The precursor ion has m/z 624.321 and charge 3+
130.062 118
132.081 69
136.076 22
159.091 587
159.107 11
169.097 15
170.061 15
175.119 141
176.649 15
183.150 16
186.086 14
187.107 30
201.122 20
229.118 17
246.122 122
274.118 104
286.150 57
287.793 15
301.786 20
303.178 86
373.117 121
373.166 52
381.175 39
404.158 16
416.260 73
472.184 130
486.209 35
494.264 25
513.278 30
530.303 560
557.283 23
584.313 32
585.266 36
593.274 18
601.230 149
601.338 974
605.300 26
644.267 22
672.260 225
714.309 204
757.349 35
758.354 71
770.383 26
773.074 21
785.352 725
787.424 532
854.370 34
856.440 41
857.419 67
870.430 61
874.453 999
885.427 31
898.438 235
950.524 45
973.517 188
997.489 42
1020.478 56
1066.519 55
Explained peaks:
y1 +R 175.119
y2 +Q 303.178
y3 +L 416.260
y4 +N 530.303
y5 +A 601.338
y6 +W 787.424
y7 +S 874.453
y8 +V 973.517
b4 486.209
b5 +V 585.266
b6 +E 714.309
b7 +A 785.352
b8 +I 898.438
b9 +V 997.489
y2-NH3 286.150
y4-NH3 513.278
y5-NH3 584.313
y6-NH3 770.383
y7-H2O 856.440
y7-NH3 857.419
y15-H2O++ 870.430
b10-H2O 1066.519
a2 183.150
a7 757.349
int(VS-H2O) 169.097
int(AN) 186.086
int(VS) 187.107
int(VE-CO) 201.122
int(VE) 229.118
int(SW-CO) 246.122
int(SW) 274.118
int(PDC(cam)) 373.117
int(PDC(cam)V) 472.184
int(PDC(cam)VE) 601.230
int(PDC(cam)VEA) 672.260
imm. W 159.091
First choice: LPDC(cam)VEAIVSWANLQR 99%
Explained intensity: 90% | Protein match: Pre-mRNA-processing factor 39 (SMACR_04574, A0A8S9A5R6) | Protein positions: 378-393 | Protein's organism: Sordaria macrospora

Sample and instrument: Sample species: Sordaria macrospora. Digestion was done with trypsin.